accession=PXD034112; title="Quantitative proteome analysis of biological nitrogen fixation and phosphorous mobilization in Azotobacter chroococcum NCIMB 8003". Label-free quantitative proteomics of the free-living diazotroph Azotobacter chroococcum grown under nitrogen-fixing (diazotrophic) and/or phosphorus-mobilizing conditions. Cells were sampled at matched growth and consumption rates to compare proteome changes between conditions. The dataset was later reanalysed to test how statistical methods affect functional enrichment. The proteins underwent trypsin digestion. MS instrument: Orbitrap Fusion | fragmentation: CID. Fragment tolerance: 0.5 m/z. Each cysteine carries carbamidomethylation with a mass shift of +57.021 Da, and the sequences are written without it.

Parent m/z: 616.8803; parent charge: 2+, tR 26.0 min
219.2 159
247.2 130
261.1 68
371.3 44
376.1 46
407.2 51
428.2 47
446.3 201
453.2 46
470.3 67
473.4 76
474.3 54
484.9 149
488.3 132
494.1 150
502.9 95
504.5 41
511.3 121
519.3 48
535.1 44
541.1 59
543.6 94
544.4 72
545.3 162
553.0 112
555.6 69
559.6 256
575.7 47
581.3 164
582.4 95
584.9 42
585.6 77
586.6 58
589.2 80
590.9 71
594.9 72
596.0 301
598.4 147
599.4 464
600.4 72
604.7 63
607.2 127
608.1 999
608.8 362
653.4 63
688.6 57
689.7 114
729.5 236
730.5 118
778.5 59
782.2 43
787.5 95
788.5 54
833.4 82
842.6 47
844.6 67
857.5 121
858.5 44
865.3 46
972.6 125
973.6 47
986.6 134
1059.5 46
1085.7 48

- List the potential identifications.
  FVEKLAVGKNK (confidence 0.99)

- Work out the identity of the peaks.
  261.1 y2, 446.3 y4, 545.3 y5, 729.5 y7, 857.5 y8, 986.6 y9, 494.1 y9²⁺, 1085.7 y10, 247.2 b2, 376.1 b3, 787.5 b7, 844.6 b8, 972.6 b9, 371.3 y3-H2O, 428.2 y4-H2O, 484.9 y9-H2O²⁺, 219.2 a2, 599.4 b5-H2O or y6-NH3, 608.1 p-H2O²⁺, 608.8 p-NH3²⁺, 730.5 y7 isotope, 788.5 b7 isotope, 858.5 y8 isotope, 973.6 b9 isotope